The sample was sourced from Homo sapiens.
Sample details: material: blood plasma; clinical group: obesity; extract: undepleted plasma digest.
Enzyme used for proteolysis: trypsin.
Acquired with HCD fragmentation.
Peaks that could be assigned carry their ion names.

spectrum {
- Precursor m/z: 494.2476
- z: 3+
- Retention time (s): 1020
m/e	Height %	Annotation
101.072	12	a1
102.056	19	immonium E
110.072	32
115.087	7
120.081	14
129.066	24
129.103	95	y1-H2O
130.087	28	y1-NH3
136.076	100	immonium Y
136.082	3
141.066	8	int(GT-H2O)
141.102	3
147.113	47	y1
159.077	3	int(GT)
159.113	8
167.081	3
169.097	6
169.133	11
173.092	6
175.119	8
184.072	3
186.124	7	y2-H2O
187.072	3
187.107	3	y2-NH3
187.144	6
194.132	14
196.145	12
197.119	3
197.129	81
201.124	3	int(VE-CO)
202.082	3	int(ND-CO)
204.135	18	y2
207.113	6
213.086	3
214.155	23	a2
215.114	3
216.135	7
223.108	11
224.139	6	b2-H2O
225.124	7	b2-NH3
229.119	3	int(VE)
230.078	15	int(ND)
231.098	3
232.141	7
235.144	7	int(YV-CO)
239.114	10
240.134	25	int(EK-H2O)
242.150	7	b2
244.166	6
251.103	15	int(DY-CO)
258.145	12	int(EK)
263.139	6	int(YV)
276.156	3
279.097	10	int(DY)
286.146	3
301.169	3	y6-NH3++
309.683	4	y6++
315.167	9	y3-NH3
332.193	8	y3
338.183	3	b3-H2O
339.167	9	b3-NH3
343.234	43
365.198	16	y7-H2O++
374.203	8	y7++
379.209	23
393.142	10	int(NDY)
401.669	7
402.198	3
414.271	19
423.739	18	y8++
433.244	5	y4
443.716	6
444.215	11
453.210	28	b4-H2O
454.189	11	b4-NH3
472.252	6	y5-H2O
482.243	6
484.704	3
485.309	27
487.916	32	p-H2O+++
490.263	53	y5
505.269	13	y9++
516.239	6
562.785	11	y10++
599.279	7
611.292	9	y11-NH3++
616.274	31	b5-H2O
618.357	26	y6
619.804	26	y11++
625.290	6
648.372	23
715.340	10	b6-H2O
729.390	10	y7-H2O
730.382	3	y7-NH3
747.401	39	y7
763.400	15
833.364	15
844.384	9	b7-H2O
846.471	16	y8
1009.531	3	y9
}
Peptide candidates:
1. QINDYVEKGTQGK selected as M+1 - 0.90
Modifications: none
Chemical formula: C63H102N18O23
Theoretical neutral mass: 1478.7365 Da
Share of listed intensity explained: 63%
Bonds covered: 11 of 12
Protein: Alpha-1-antitrypsin (SERPINA1, P01009)
Location: 180-192
Measured neutral mass: 1479.721 Da (M+1 peak)